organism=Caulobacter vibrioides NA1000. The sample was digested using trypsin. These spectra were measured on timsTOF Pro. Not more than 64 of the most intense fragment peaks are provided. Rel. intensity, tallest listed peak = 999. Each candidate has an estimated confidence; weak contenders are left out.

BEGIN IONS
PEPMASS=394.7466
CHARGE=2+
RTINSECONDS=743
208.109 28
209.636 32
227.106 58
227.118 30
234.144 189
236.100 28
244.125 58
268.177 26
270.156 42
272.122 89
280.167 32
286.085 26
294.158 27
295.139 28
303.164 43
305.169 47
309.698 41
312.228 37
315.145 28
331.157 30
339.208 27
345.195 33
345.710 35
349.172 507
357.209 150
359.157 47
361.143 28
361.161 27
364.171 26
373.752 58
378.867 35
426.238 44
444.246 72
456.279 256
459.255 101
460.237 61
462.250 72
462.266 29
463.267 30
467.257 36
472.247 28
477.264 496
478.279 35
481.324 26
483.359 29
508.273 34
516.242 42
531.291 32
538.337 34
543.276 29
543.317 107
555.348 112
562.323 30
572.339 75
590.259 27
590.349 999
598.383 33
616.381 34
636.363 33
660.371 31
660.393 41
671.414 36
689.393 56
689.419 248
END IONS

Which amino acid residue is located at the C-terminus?
K, that is, lysine.

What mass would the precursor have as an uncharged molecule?
(m/z − 1.00728) × 2 = 787.479 Da.

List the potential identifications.
VVLKDSK
ID confidence: 0.99

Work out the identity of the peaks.
y2+ +SK = 234.144; y3+ +D = 349.172; y4+ +K = 477.264; y5+ +L = 590.349; y6+ +V = 689.419; b3+ +VVL = 312.228; b5+ +KD = 555.348; y3-H2O+ = 331.157; y4-H2O+ = 459.255; y4-NH3+ = 460.237; y5-H2O+ = 572.339; y6-H2O+ = 671.414; int. LKD = 357.209; int. LKDS = 444.246; int. VLKD = 456.279

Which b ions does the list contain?
b3 and b5.

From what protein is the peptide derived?
ATP-dependent clp protease ATP-binding subunit ClpA (clpA, A0A0H3C9D6), residues 745 to 751.

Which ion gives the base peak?
Assignment for m/z 590.349: y5+, i.e. the last 5 residues (LKDSK), charge 1+.